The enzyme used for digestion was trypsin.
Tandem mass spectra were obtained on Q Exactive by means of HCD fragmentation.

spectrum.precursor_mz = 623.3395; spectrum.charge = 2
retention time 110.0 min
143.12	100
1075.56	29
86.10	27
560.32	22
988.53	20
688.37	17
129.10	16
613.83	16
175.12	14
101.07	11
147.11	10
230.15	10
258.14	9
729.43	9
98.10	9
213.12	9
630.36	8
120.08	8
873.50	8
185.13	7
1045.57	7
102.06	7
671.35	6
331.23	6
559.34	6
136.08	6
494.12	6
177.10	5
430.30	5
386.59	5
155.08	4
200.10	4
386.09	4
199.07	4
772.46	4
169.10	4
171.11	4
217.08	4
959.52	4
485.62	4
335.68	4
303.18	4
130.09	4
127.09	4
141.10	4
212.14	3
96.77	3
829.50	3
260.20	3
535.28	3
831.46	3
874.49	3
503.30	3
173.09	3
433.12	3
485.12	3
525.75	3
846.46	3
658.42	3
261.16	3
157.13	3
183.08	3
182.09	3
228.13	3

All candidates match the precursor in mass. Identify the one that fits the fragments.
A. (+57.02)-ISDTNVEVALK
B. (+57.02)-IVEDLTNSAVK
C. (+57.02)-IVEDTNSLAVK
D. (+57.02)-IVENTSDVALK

The answer is A, (+57.02)-ISDTNVEVALK. The counts of b and y ions that match are 11 for A, 3 for B, 4 for C and 6 for D.

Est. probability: 0.85
Assigned peaks: imm L/I 86.10; imm E 102.06; y1-H2O 129.10; y1-NH3 130.09; a1 143.12; y1 147.11; int. AL-CO 157.13; b1 171.11; int. AL 185.13; int. DT-H2O 199.07; int. DT 217.08; a2 230.15; b2 258.14; y2 260.20; y3 331.23; y4 430.30; y6 658.42; y7 772.46; y8 873.50; y9 988.53; y10 1075.56